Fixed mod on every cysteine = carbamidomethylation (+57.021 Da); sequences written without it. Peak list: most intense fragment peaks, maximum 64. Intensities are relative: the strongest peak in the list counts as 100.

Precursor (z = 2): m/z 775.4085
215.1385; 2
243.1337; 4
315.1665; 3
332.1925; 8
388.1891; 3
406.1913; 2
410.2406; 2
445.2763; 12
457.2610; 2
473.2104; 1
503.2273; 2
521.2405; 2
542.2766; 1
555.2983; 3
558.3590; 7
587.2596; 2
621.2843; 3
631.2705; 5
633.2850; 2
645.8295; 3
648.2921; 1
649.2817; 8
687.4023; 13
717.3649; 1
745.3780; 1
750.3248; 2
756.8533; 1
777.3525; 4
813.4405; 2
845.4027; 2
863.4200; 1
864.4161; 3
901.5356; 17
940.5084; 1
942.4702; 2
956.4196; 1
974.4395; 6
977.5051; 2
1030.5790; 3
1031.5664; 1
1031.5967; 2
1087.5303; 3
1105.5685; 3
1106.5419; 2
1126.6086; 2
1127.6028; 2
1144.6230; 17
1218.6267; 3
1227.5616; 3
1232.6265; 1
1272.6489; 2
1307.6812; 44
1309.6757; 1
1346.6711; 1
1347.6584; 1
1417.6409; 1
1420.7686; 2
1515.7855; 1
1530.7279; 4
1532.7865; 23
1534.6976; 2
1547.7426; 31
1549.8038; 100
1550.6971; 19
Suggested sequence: EIYNEK[+86.0368]ELLQGK (very likely)
Molecular formula: C69H112N16O24
Error: -0.7 ppm
Explained intensity: 67%
Precursor neutral mass: 1548.802 Da
Order not shown by the fragments: G11-K12
Annotation: y3 at 332.1925, y4 at 445.2763, y5 at 558.3590, y6 at 687.4023, y7 at 901.5356, y8 at 1030.5790, y9 at 1144.6230, y10 at 1307.6812, y11 at 1420.7686, b2 at 243.1337, b5 at 649.2817, b6 at 863.4200, b9 at 1218.6267, b10 at 1346.6711, y3-NH3 at 315.1665, y9-H2O at 1126.6086, y9-NH3 at 1127.6028, y10-NH3²⁺ at 645.8295, b3-H2O at 388.1891, b5-H2O at 631.2705, b6-H2O at 845.4027, b7-H2O at 974.4395, b8-H2O at 1087.5303, a2 at 215.1385, a5 at 621.2843, precursor at 1549.8038

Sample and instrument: This sample is of Mus musculus origin. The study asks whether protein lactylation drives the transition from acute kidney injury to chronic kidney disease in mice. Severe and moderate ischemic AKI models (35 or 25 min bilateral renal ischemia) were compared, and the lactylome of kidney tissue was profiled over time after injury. The sample: material: kidney. Digested with trypsin. The mass spectrometer was timsTOF Pro. The peak lists were processed by MaxQuant, which moves fragments of known charge to their 1+ m/z.